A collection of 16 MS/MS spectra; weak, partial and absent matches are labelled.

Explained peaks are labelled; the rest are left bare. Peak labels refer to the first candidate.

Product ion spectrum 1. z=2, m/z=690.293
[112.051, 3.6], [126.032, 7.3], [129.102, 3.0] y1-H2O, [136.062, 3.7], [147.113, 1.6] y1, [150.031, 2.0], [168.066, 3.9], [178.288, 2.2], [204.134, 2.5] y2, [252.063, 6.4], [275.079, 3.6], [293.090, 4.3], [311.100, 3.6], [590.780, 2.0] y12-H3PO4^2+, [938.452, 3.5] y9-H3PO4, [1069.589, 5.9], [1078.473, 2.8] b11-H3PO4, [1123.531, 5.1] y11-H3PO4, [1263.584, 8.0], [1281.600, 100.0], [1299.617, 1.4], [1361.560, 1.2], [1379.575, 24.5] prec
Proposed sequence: TGGQGASRYS[Phospho]MGK [45%]; or TGGQGAS[Phospho]RYSMGK [45%]

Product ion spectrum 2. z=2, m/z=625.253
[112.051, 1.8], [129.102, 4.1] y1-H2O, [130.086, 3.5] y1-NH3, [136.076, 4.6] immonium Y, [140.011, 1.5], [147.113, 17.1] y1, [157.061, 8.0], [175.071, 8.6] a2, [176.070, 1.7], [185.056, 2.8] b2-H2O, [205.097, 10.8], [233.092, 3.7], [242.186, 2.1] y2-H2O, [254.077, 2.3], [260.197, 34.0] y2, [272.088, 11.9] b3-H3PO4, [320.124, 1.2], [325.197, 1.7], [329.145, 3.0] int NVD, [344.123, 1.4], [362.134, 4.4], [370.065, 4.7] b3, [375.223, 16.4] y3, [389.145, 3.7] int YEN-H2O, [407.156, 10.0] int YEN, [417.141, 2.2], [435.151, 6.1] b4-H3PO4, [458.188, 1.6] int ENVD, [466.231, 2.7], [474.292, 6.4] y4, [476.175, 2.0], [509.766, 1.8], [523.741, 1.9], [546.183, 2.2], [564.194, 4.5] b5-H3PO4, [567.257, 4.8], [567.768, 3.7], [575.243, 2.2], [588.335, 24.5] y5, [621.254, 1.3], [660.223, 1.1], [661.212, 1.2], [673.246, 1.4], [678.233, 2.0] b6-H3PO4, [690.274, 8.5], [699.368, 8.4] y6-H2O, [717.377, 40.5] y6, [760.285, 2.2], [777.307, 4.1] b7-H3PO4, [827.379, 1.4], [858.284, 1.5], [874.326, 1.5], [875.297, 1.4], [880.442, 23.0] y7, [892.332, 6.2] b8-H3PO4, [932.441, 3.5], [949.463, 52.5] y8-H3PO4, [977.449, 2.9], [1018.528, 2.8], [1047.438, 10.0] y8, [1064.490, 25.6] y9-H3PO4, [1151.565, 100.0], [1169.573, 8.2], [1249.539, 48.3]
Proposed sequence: SDS[Phospho]YENVDIK [95%]
Mods: phosphorylation on S3 | Calculated monoisotopic mass: 1248.4911 Da | Intensity explained: 58% | Order not fixed by the main ion series: S1-D2

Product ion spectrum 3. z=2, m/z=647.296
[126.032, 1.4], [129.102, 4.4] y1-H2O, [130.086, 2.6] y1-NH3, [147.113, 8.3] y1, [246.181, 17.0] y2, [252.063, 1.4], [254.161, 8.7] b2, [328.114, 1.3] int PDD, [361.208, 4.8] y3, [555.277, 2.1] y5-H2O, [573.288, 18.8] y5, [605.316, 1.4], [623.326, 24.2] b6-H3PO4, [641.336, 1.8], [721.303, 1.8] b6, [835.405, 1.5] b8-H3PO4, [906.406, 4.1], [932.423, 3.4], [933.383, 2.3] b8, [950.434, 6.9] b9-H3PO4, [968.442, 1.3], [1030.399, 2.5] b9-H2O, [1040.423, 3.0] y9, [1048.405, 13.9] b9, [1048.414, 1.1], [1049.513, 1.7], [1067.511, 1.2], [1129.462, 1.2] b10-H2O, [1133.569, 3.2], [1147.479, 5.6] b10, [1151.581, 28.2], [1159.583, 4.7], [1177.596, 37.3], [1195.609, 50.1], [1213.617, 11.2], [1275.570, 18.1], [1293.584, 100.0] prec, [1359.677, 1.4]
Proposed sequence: RPANTT[Phospho]PDDVK [80%]; or RPANT[Phospho]TPDDVK [20%]

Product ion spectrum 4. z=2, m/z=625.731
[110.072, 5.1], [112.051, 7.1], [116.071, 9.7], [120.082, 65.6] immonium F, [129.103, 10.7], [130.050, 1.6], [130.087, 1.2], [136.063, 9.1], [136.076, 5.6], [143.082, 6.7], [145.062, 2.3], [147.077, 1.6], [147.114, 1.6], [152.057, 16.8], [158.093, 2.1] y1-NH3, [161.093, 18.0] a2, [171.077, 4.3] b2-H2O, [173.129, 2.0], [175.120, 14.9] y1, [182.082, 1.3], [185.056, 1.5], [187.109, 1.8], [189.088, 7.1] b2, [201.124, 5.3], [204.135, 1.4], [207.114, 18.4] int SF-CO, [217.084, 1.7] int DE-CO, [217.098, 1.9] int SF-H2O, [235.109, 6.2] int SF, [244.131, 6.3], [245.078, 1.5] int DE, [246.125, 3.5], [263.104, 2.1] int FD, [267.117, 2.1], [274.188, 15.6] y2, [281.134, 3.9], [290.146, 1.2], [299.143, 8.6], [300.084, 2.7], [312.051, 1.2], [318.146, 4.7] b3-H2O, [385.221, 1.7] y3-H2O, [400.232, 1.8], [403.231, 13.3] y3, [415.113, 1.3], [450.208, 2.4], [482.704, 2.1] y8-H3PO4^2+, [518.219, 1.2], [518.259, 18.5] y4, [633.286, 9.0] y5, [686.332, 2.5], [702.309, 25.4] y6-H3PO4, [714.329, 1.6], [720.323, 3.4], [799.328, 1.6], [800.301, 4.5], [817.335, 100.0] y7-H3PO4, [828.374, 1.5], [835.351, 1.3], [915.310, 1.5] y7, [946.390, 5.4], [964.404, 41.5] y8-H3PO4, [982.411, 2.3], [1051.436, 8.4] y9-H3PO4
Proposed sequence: TSFDS[Phospho]DDEVR [99%]
Mods: phosphorylation on S5 | Calculated monoisotopic mass: 1249.4500 Da | Intensity explained: 72% | Order not fixed by the main ion series: T1-S2, D4-S5

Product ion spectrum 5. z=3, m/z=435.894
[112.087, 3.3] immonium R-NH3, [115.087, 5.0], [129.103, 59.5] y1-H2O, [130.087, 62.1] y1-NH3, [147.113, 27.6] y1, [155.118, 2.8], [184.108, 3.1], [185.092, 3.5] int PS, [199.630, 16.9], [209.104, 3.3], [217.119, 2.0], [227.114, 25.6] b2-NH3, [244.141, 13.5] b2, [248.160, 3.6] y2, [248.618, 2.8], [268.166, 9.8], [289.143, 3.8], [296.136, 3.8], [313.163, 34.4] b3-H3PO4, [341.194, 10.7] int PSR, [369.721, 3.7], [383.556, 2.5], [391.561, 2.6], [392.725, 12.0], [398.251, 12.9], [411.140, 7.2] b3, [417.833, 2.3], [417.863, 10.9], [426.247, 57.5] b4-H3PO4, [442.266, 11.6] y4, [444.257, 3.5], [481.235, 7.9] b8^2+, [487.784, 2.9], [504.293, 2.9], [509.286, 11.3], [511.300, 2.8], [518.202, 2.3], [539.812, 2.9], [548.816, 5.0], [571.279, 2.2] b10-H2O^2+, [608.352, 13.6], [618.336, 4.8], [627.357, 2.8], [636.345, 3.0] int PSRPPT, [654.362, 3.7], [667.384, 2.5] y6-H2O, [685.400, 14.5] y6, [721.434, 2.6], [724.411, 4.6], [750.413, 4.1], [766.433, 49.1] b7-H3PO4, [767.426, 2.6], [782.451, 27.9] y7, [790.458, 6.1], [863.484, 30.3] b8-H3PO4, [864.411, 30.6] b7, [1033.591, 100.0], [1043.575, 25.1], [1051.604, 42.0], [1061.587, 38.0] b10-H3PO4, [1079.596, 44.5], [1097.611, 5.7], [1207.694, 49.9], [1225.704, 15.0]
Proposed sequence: SRS[Phospho]LPSRPPTK [99%]
Mods: phosphorylation on S3 | Calculated monoisotopic mass: 1304.6602 Da | Intensity explained: 53% | Order not fixed by the main ion series: S1-R2, S6-R7

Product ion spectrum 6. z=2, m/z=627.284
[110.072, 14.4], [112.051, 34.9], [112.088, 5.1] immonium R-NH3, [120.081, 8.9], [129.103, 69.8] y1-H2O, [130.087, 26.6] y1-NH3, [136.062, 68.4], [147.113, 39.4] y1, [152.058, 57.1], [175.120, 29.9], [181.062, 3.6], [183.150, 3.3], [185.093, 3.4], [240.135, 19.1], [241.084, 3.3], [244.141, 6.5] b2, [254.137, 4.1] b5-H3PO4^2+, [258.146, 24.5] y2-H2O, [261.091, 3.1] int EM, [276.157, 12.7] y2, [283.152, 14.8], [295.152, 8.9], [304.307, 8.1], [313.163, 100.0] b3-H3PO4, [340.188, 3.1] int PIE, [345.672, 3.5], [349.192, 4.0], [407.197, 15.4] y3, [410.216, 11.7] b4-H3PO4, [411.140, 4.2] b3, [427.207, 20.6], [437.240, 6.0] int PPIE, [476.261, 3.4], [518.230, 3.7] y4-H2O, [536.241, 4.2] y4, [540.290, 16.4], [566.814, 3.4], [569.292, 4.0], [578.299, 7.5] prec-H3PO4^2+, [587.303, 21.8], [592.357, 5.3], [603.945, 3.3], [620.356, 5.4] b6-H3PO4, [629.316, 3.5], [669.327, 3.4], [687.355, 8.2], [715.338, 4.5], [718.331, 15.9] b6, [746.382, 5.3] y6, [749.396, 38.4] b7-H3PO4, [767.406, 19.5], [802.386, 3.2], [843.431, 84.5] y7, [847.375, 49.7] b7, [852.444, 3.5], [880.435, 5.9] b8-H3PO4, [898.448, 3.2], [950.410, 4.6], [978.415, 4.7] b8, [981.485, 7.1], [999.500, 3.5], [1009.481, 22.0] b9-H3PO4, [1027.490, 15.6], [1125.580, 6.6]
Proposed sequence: RSS[Phospho]PPIEMEK [98%]
Mods: phosphorylation on S3 | Calculated monoisotopic mass: 1252.5523 Da | Intensity explained: 56% | Order not fixed by the main ion series: R1-S2, P5-I6

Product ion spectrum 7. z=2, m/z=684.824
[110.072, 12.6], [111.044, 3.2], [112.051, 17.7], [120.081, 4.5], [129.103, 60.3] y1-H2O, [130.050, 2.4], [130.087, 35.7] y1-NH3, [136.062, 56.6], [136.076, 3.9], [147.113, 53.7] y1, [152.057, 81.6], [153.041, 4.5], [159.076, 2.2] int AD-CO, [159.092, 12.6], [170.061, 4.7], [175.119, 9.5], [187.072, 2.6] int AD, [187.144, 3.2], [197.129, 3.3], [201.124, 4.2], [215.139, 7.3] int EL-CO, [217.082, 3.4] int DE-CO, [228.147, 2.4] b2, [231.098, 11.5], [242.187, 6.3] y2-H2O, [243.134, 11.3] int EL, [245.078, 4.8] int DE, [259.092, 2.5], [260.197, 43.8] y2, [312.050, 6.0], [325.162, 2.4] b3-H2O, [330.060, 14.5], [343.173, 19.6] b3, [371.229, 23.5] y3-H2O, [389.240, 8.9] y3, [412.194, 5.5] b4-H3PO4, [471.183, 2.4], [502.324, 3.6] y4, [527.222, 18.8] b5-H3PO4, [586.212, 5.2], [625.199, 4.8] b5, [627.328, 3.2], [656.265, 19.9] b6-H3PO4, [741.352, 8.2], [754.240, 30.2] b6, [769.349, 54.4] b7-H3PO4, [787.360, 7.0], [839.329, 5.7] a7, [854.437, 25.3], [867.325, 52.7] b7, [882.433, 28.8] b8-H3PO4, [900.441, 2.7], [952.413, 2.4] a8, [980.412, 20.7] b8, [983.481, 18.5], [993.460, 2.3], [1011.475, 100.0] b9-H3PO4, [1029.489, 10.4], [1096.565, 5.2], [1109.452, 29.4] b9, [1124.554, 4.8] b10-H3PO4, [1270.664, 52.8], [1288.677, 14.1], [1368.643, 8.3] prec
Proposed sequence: RADS[Phospho]DELIEIK [99%]
Mods: phosphorylation on S4 | Calculated monoisotopic mass: 1367.6334 Da | Intensity explained: 62% | Order not fixed by the main ion series: R1-A2, S4-D5

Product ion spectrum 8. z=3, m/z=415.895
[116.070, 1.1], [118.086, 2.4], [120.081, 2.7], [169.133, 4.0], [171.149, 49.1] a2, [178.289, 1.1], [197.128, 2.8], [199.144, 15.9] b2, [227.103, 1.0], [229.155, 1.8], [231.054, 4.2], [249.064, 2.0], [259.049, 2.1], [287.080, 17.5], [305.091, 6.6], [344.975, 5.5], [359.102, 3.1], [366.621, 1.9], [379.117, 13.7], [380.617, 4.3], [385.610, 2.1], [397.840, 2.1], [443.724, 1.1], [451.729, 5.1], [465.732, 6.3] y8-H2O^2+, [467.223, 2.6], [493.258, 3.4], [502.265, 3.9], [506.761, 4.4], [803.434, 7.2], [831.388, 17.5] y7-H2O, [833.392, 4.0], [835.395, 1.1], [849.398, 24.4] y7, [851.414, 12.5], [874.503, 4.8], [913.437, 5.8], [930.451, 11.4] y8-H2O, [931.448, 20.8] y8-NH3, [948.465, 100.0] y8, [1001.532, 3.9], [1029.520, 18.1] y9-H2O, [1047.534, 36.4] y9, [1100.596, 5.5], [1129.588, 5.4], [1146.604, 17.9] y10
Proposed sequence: VVVVSS[Phospho]IVHAR [30%]; or VVVVS[Phospho]SIVHAR [25%]

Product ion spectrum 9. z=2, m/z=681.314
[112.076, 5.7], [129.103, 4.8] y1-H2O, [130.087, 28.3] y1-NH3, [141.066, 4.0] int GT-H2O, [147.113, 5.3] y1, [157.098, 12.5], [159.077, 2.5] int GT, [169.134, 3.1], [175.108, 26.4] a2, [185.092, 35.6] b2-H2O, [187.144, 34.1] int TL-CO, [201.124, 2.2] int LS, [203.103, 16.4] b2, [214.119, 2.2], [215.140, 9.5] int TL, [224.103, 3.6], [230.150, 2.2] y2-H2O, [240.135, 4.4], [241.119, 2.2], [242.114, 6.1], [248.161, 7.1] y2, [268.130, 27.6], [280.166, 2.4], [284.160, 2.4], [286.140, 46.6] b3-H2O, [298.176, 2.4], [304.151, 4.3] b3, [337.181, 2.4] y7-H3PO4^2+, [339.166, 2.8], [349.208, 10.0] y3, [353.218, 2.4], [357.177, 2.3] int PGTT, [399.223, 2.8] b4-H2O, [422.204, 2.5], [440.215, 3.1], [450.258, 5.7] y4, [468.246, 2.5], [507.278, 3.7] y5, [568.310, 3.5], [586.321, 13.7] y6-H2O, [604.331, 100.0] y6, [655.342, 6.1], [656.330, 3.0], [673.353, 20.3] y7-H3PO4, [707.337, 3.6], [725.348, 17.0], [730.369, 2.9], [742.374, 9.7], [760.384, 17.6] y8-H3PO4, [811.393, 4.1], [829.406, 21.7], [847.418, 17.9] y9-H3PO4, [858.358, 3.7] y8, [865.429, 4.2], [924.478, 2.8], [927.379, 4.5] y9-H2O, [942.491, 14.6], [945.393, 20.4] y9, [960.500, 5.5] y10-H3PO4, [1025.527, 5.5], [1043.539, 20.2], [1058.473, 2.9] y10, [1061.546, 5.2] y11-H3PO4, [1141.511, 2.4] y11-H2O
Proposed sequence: TTTLSSS[Phospho]PGTTTK [99%]
Mods: phosphorylation on S7 | Calculated monoisotopic mass: 1360.6123 Da | Intensity explained: 69% | Order not fixed by the main ion series: S6-S7

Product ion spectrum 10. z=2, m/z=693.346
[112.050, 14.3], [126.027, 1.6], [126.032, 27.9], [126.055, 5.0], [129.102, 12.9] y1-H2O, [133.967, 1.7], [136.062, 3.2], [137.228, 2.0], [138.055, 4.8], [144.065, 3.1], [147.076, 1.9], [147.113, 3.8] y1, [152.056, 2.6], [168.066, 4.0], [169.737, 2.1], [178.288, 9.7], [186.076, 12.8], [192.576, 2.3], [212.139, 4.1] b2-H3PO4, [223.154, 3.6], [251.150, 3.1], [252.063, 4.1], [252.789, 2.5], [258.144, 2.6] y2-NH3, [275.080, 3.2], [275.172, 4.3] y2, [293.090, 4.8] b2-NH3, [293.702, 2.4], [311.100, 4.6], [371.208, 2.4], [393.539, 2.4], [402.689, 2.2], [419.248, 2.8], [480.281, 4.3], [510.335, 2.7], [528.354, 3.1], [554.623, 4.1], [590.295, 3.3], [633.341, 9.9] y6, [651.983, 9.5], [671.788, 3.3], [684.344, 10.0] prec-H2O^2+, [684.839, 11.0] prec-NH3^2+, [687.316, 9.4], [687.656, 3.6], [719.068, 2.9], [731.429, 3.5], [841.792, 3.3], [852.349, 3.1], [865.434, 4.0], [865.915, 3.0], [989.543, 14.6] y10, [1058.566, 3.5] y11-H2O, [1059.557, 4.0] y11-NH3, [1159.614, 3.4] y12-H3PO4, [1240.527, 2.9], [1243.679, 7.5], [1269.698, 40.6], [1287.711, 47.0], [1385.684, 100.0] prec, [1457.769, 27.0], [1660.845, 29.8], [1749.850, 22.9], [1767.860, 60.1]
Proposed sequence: KT[Phospho]SGSLVGMAVQK [45%]; or KTS[Phospho]GSLVGMAVQK [40%]; or KTSGS[Phospho]LVGMAVQK [5%]

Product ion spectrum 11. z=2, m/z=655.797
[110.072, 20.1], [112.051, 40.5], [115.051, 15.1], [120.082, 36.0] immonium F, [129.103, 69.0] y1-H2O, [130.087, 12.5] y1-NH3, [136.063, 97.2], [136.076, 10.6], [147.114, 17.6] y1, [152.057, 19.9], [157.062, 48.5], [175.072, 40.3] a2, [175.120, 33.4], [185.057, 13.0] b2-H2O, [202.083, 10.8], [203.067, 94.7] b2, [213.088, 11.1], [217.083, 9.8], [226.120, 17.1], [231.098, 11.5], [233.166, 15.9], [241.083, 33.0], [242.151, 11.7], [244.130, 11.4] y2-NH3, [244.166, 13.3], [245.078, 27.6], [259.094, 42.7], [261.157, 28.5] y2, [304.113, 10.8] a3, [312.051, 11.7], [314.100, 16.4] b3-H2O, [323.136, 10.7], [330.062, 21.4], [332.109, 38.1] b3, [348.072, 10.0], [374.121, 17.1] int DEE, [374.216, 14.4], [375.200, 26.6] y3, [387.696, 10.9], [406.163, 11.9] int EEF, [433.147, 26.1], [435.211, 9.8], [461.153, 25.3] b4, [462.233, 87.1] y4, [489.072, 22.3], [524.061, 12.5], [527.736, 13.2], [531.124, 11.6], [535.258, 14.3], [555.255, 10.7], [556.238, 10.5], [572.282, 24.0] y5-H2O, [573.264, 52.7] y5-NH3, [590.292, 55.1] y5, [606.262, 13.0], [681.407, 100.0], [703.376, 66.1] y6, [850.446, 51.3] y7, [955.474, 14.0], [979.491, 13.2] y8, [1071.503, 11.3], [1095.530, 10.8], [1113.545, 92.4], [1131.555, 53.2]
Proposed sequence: SDEEFIQSNNK [99%]
Mods: none | Calculated monoisotopic mass: 1309.5786 Da | Intensity explained: 45% | Order not fixed by the main ion series: S1-D2

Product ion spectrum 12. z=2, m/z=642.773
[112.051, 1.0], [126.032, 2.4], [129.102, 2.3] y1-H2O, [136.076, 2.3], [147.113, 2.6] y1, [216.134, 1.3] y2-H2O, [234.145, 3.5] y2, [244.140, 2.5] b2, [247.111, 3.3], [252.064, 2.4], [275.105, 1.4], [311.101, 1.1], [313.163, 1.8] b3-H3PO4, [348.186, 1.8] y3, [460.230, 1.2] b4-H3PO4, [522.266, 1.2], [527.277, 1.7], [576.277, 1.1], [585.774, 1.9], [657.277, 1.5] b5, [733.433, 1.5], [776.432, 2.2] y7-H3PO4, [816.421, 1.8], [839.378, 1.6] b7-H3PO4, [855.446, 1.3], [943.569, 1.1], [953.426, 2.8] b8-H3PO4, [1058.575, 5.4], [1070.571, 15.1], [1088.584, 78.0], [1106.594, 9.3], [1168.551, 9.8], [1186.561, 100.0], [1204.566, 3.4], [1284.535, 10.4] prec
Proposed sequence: RSS[Phospho]FVS[Phospho]LNSK [85%]
Mods: phosphorylation on S3 and phosphorylation on S6 | Calculated monoisotopic mass: 1283.5312 Da | Intensity explained: 13% | Order not fixed by the main ion series: R1-S2, S3-V5, S6-L7

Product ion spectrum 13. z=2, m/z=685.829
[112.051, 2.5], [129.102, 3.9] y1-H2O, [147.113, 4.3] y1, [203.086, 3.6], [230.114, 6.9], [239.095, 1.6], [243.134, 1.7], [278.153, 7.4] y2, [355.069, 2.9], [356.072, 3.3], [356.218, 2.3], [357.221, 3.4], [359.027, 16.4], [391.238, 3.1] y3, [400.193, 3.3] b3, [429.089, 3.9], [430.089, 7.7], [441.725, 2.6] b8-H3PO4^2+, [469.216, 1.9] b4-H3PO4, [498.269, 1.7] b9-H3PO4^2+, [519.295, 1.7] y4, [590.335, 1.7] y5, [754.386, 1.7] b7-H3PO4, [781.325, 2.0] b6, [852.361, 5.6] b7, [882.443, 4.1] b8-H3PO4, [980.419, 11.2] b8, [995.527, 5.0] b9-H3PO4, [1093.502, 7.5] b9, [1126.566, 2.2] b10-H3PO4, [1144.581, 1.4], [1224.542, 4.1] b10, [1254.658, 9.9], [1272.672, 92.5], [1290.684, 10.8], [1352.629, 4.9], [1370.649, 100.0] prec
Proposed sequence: RQDS[Phospho]TLAQLMK [90%]; or RQDST[Phospho]LAQLMK [5%]
Mods: phosphorylation on S4 | Calculated monoisotopic mass: 1369.6425 Da | Intensity explained: 50% | Order not fixed by the main ion series: R1-D3, S4-L6

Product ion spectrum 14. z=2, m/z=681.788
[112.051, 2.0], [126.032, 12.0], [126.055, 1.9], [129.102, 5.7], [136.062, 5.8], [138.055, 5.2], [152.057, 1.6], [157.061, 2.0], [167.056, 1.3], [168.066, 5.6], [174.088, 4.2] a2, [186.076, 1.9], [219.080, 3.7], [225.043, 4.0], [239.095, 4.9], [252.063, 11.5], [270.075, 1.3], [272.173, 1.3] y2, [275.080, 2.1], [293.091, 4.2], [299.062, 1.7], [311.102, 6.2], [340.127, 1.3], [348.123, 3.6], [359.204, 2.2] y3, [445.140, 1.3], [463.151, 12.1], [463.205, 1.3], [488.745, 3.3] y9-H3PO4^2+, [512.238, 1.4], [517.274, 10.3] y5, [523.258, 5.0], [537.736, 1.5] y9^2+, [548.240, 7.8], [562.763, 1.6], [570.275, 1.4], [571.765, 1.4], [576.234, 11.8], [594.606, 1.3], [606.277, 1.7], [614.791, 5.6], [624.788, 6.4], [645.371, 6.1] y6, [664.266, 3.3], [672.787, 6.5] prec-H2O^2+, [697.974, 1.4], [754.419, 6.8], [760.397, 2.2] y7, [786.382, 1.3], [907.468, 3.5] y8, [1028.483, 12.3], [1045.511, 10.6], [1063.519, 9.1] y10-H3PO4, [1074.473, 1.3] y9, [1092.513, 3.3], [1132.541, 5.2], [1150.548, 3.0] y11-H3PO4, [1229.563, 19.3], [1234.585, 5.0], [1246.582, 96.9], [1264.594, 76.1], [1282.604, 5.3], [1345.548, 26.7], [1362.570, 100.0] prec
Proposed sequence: NSSS[Phospho]FDKGTSPR [90%]
Mods: phosphorylation on S4 | Calculated monoisotopic mass: 1361.5613 Da | Intensity explained: 27% | Order not fixed by the main ion series: N1-S3, G8-T9, P11-R12

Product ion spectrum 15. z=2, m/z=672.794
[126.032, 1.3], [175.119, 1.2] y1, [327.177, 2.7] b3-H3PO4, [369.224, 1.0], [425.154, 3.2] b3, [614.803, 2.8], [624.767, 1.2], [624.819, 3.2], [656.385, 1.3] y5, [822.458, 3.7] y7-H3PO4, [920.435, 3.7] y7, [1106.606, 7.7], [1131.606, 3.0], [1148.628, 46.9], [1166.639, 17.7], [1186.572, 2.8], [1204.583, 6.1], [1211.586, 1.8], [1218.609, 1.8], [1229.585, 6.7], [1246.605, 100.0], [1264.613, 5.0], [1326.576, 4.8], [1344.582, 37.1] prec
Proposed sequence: S[Phospho]RTPS[Phospho]PVRER [75%]; or SRT[Phospho]PS[Phospho]PVRER [15%]

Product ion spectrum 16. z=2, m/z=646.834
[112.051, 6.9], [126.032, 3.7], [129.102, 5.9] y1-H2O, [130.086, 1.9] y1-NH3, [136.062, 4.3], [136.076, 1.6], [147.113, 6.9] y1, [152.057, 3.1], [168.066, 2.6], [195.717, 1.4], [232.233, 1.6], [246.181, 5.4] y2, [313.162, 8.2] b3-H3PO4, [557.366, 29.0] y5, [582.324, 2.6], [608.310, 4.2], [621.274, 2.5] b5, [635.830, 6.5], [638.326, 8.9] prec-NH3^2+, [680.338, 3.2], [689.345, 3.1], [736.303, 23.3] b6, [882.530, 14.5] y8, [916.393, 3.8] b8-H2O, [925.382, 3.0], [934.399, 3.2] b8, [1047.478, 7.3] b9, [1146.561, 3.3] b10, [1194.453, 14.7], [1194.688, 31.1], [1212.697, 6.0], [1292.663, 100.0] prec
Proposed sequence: RSS[Phospho]PIDPTIVK [85%]; or RS[Phospho]SPIDPTIVK [15%]
Mods: phosphorylation on S3 | Calculated monoisotopic mass: 1291.6537 Da | Intensity explained: 69% | Order not fixed by the main ion series: R1-S3, P4-I5, P7-T8

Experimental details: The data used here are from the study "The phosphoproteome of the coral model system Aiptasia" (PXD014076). Organism of origin: Exaiptasia diaphana. Cleaved with trypsin. Multiply charged fragments may be listed at their singly charged m/z, since the data were charge-deconvoluted.